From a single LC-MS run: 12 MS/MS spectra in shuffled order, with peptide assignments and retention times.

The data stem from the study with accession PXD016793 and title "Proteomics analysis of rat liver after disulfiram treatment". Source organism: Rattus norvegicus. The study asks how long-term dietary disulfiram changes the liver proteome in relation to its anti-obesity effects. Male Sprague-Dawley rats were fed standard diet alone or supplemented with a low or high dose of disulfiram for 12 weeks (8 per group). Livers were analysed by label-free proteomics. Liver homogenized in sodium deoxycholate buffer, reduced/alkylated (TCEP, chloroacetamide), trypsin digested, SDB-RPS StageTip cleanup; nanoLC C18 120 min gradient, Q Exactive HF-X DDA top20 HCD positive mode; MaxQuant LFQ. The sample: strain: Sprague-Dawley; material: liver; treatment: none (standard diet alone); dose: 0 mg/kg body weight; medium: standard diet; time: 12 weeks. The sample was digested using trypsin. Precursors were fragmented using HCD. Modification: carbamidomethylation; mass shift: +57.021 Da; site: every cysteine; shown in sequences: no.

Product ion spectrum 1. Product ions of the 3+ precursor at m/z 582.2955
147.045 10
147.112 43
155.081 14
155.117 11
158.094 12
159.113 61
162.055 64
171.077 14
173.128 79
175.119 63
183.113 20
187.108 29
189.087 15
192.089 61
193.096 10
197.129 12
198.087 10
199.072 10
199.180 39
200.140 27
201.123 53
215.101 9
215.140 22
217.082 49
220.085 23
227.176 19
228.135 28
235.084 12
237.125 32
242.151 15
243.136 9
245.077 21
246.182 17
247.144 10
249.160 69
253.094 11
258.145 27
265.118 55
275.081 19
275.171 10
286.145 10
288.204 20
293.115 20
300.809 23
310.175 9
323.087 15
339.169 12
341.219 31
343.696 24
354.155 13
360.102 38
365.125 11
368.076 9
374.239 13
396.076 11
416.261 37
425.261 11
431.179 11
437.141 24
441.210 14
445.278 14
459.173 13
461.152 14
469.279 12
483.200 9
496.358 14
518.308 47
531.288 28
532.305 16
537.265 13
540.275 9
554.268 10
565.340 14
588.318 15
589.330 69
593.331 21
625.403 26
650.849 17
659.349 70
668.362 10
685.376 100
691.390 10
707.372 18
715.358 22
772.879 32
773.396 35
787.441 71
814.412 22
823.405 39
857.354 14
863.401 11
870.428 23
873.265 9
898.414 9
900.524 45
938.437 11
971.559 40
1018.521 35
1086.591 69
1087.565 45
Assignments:
175.119	y1 +R
416.261	y3 +LQ
531.288	y4 +D
659.349	y5 +Q
787.441	y6 +K
900.524	y7 +L
971.559	y8 +A
1086.591	y9 +D
593.331	y10++ +V
650.849	y11++ +D
772.879	y13++ +DE
823.405	y14++ +T
201.123	b2 +VT
158.094	y1-NH3
183.113	b2-H2O
173.128	a2
360.102	int DED
459.173	int DEDV
461.152	int TDED
Top candidate: VTDEDVDALKQDLQR
ID confidence: near certain
tR = 81.5 min

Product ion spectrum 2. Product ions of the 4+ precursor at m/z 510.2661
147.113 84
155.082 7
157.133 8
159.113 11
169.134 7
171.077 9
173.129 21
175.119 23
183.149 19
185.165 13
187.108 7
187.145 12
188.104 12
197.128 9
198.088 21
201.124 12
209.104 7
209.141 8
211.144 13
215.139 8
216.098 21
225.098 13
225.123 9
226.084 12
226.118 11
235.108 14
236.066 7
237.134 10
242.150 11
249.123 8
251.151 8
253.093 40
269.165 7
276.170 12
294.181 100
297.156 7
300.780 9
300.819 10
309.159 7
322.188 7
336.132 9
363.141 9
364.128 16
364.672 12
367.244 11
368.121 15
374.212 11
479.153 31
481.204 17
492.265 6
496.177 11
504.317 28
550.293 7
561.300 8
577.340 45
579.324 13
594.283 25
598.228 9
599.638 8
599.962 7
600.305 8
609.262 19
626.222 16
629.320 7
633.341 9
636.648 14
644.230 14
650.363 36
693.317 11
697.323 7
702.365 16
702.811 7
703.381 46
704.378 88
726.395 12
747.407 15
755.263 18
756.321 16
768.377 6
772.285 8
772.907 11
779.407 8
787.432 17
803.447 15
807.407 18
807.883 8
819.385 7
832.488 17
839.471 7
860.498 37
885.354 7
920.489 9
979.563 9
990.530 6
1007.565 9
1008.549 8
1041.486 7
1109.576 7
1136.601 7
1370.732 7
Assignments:
147.113	y1 +K
294.181	y2 +F
504.317	y4 +PI
787.432	y7 +PGE
577.340	y10++ +PLR
772.907	y13++ +DFE
561.300	y14+++ +H
599.638	y15+++ +D
242.150	b2 +LQ
609.262	b5 +DHD
276.170	y2-H2O
633.341	y11-NH3++
225.123	b2-NH3
807.883	b14-NH3++
367.244	int PLR
368.121	int DHD
496.177	int QDHD
650.363	int PLRPGE
Top candidate: LQDHDFEPLRPGEPIFK
ID confidence: near certain
tR = 98.2 min

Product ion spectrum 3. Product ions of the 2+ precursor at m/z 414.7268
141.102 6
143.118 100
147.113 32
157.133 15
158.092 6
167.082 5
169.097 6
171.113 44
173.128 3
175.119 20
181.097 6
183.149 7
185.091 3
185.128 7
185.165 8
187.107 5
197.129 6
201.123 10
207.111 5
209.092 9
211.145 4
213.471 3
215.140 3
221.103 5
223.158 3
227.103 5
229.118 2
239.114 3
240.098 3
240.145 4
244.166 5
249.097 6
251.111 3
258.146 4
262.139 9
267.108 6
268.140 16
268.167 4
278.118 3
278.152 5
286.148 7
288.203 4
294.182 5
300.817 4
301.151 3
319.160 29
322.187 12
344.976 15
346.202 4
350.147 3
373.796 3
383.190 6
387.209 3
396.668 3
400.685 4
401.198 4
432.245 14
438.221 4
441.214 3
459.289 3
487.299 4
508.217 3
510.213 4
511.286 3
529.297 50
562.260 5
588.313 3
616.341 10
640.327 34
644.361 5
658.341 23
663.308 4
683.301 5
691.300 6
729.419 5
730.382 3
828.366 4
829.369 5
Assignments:
147.113	y1 +K
262.139	y2 +D
319.160	y3 +G
432.245	y4 +L
529.297	y5 +P
658.341	y6 +E
171.113	b2 +AV
301.151	y3-H2O
511.286	y5-H2O
640.327	y6-H2O
143.118	a2
183.149	int PL-CO
201.123	int VE-CO
209.092	int EP-H2O
211.145	int PL
227.103	int EP
229.118	int VE
268.167	int PLG
383.190	int PLGD
Top candidate: AVEPLGDK
ID confidence: near certain
tR = 39.5 min

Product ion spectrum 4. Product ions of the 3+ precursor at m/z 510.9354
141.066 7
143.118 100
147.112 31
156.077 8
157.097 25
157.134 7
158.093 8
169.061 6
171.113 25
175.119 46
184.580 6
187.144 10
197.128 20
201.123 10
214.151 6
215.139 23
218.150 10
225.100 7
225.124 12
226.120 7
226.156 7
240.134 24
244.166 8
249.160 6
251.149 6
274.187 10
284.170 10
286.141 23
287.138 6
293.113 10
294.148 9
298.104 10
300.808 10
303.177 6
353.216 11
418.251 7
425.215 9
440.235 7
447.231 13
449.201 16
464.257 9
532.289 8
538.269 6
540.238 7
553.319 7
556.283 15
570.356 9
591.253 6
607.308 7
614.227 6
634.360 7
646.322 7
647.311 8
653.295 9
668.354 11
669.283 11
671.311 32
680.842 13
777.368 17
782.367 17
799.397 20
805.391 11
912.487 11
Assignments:
147.112	y1 +K
284.170	y2 +H
556.283	y5 +GQS
671.311	y6 +D
799.397	y7 +K
912.487	y8 +I
680.842	y12++
171.113	b2 +AV
538.269	y5-H2O
653.295	y6-H2O
782.367	y7-NH3
143.118	a2
286.141	int GVE
449.201	int GVEY
Top candidate: AVGVEYIKDGQSHK
ID confidence: near certain
tR = 45.9 min

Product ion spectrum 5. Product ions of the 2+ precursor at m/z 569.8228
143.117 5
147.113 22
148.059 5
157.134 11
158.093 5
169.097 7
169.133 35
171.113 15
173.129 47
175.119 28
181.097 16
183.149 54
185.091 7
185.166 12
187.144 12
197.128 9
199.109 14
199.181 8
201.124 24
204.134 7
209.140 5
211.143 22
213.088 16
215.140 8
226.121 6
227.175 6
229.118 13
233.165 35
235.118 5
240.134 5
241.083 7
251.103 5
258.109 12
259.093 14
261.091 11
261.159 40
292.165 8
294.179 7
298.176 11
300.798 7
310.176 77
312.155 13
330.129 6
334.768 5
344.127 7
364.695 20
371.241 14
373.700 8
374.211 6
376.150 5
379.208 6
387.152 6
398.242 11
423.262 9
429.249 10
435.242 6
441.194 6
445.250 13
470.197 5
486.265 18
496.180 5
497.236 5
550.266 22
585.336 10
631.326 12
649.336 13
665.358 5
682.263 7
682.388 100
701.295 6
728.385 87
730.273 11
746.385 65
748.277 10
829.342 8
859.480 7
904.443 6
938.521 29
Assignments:
175.119	y1 +R
374.211	y4 +AAG
445.250	y5 +A
631.326	y6 +W
728.385	y7 +P
364.695	y7++
938.521	y9 +PI
201.124	b2 +SI
298.176	b3 +P
158.093	y1-NH3
173.129	a2
Top candidate: SIPIPWAAAGR
ID confidence: near certain
tR = 112.8 min

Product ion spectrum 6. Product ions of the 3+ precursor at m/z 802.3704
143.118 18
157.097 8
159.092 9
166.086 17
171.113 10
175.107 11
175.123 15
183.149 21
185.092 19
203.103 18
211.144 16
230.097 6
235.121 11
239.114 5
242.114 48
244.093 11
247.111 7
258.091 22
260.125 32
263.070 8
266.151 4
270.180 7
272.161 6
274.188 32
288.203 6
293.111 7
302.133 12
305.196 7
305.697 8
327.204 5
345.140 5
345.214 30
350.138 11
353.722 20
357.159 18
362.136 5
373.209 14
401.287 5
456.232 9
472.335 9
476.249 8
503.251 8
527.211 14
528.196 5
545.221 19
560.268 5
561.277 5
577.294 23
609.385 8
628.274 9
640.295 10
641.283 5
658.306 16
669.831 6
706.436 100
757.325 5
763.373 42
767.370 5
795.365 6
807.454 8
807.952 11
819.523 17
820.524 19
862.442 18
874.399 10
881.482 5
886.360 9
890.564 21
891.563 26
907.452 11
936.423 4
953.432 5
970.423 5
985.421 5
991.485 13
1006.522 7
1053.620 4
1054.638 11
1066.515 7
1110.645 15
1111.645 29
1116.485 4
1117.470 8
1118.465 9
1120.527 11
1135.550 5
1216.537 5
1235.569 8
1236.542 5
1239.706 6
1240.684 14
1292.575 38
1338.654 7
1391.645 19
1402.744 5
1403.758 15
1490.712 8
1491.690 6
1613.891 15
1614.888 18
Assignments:
274.188	y2 +VR
476.249	y4 +SD
577.294	y5 +T
763.373	y6 +W
862.442	y7 +V
991.485	y8 +E
1120.527	y9 +E
1292.575	y11 +GD
1391.645	y12 +V
1490.712	y13 +V
874.399	y15++ +PC
244.093	b2 +DQ
345.140	b3 +T
545.221	b5 +EA
658.306	b6 +I
560.268	y5-NH3
527.211	b5-H2O
528.196	b5-NH3
640.295	b6-H2O
641.283	b6-NH3
302.133	int TEA
357.159	int PCV
628.274	int PCVVGD
159.092	imm. W
Top candidate: DQTEAIPCVVGDEEVWTSDVR
ID confidence: near certain
tR = 125.4 min

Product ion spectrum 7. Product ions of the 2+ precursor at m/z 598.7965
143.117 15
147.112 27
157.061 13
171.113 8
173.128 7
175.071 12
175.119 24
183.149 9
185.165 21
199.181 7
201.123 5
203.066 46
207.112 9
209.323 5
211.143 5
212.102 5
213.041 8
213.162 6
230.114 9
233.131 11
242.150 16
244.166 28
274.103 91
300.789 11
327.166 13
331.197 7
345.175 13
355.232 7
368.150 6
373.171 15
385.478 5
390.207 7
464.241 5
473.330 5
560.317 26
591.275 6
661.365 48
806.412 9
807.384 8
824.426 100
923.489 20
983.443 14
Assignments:
175.119	y1 +R
390.207	y3 +NT
560.317	y5 +GL
661.365	y6 +T
824.426	y7 +Y
923.489	y8 +V
203.066	b2 +SD
274.103	b3 +A
373.171	b4 +V
807.384	b8
806.412	y7-H2O
175.071	a2
345.175	a4
143.117	int AV-CO
171.113	int AV
Top candidate: SDAVYTGLNTR
ID confidence: near certain
tR = 59.3 min

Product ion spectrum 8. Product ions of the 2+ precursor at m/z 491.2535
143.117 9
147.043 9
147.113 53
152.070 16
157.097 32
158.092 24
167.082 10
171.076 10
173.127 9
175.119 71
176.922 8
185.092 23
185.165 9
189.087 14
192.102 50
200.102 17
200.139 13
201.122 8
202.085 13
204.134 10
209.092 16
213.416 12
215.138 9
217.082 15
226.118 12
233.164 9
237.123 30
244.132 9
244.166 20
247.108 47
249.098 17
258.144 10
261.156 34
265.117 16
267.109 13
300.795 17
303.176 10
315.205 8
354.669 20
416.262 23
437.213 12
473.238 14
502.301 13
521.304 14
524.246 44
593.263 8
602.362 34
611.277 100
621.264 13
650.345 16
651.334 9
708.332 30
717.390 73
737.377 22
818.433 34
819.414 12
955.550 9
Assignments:
175.119	y1 +R
303.176	y2 +Q
416.262	y3 +L
602.362	y5 +SV
717.390	y6 +D
818.433	y7 +T
265.117	b2 +YT
158.092	y1-NH3
247.108	b2-H2O
237.123	a2
Top candidate: YTDSVLQR
ID confidence: near certain
tR = 49.1 min

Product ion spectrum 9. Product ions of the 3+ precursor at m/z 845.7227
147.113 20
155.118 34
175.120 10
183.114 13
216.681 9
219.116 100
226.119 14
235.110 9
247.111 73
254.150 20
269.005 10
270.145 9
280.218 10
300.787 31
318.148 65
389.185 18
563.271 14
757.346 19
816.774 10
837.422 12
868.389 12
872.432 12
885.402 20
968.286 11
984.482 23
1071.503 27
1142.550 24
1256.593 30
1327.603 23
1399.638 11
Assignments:
147.113	y1 +K
563.271	y5
757.346	y7 +GH
885.402	y8 +Q
984.482	y9 +V
1071.503	y10 +S
1142.550	y11 +A
1256.593	y12 +N
1327.603	y13 +A
247.111	b2 +M(+15.99)V
318.148	b3 +A
389.185	b4 +A
868.389	y8-NH3
183.114	b2-CH4SO
254.150	b3-CH4SO
219.116	a2
Top candidate: M(+15.99)VAAATSSLCEAANASVQGHASEEK
ID confidence: near certain
tR = 72.4 min

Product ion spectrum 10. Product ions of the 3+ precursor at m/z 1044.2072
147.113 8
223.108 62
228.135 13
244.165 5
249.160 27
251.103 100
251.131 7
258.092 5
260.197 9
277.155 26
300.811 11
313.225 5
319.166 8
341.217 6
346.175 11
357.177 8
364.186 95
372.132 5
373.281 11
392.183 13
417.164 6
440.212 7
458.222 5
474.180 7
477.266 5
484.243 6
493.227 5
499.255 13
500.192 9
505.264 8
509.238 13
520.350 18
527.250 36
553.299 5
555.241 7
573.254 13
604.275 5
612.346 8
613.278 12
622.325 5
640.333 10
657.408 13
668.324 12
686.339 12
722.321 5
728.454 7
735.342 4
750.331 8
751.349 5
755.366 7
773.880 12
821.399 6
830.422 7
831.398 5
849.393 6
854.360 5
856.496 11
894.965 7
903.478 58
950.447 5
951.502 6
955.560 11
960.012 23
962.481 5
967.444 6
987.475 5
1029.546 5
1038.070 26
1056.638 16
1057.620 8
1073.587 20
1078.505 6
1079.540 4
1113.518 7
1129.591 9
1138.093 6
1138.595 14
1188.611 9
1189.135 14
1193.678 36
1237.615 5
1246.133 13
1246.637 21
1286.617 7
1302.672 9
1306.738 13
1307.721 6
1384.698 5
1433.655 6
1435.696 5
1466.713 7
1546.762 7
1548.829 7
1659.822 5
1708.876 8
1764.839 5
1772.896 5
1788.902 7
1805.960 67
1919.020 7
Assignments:
147.113	y1 +K
260.197	y2 +L
373.281	y3 +I
520.350	y4 +F
657.408	y5 +H
728.454	y6 +A
856.496	y7 +Q
955.560	y8 +V
1056.638	y9 +T
1193.678	y10 +H
1306.738	y11 +I
1708.876	y14 +CNQ
1805.960	y15 +P
903.478	y15++
1919.020	y16 +L
960.012	y16++
1038.070	y18++ +GV
1073.587	y19++ +A
1138.093	y20++ +E
1188.611	y21++ +T
1246.133	y22++ +D
1302.672	y23++ +L
251.103	b2 +SY
364.186	b3 +I
527.250	b4 +Y
640.333	b5 +L
755.366	b6 +D
1113.518	b10
1237.615	b22++
1788.902	y15-NH3
894.965	y15-NH3++
951.502	y16-NH3++
1029.546	y18-NH3++
1129.591	y20-NH3++
346.175	b3-H2O
509.238	b4-H2O
622.325	b5-H2O
967.444	b8-H2O
223.108	a2
499.255	a4
228.135	int VQ
249.160	int YI-CO
258.092	int PC
277.155	int YI
341.217	int AGVL
357.177	int EAGV
372.132	int PCN
392.183	int YLD
417.164	int DTEA
493.227	int YLDT
500.192	int PCNQ
505.264	int IYLD
553.299	int YIYL
613.278	int PCNQI
750.331	int PCNQIH
1138.595	y20++ 13C
1246.637	y22++ 13C
Top candidate: SYIYLDTEAGVLPCNQIHTVQAHFILK
ID confidence: near certain
tR = 130.2 min

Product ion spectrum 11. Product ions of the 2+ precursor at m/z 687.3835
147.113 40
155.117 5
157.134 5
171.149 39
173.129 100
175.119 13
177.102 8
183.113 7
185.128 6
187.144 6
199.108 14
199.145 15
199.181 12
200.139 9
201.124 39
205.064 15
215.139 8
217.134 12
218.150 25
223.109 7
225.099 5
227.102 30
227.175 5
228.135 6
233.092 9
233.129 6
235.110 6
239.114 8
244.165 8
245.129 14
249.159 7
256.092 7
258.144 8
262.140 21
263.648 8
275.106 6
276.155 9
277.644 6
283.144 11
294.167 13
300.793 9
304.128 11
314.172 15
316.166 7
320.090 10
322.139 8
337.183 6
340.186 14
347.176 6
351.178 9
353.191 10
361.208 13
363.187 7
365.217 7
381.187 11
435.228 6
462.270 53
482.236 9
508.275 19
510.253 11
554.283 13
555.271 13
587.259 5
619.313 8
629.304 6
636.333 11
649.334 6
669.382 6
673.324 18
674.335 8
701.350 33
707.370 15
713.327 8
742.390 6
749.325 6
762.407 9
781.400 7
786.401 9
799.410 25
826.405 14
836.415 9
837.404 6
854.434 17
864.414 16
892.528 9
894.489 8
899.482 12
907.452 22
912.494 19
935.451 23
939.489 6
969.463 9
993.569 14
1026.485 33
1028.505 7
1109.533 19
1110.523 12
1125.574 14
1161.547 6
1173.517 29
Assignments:
147.113	y1 +K
218.150	y2 +A
365.217	y3 +F
462.270	y4 +P
892.528	y8
993.569	y9 +T
381.187	b4
482.236	b5 +T
629.304	b6 +F
742.390	b7 +L
799.410	b8 +G
912.494	b9 +I
200.139	y2-H2O
201.124	y2-NH3
781.400	b8-H2O
894.489	b9-H2O
353.191	a4
316.166	int PFA
Top candidate: SGVHTFLGIPFAK
ID confidence: near certain
Likely also present: RHPYFYAPELLYYAEK (3+), giving y2 276.155, b2 294.167, y4 510.253, b4 554.283, y5 673.324, b5 701.350, y6 786.401, b6 864.414, y7 899.482, b7 935.451, b9 1161.547
tR = 113.7 min

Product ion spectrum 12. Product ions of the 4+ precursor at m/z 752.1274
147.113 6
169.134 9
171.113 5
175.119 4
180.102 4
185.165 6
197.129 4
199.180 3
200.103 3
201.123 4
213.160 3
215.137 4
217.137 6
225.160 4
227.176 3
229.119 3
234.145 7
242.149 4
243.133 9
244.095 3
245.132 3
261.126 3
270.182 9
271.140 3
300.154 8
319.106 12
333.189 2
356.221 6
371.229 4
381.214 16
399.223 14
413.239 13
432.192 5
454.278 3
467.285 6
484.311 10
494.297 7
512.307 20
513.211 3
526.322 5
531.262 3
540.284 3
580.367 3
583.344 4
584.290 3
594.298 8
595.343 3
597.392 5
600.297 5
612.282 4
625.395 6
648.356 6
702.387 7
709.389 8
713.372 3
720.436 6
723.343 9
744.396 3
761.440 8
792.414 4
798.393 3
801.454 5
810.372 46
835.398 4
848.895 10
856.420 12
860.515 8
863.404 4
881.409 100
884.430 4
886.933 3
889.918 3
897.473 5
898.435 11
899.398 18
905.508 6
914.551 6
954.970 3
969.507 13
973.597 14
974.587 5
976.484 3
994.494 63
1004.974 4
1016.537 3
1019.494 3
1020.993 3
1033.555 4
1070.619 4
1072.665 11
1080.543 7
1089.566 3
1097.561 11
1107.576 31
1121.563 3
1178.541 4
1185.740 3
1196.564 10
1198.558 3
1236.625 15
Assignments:
147.113	y1 +K
234.145	y2 +S
381.214	y3 +F
494.297	y4 +I
595.343	y5 +T
709.389	y6 +N
856.420	y7 +M(+15.99)
969.507	y8 +L
1097.561	y9 +Q
261.126	b2 +LM(+15.99)
513.211	b4 +DH
612.282	b5 +V
899.398	b8 +GTE
1196.564	b11 +PSI
848.895	b15++
898.435	b16++ +V
954.970	b17++ +I
905.508	y8-CH4SO
1080.543	y9-NH3
540.284	y9-H2O++
197.129	b2-CH4SO
835.398	b8-CH4SO
1178.541	b11-H2O
889.918	b16-NH3++
584.290	a5
Top candidate: LM(+15.99)DHVGTEPSIKEDQVIQLM(+15.99)NTIFSK
ID confidence: near certain
tR = 116.3 min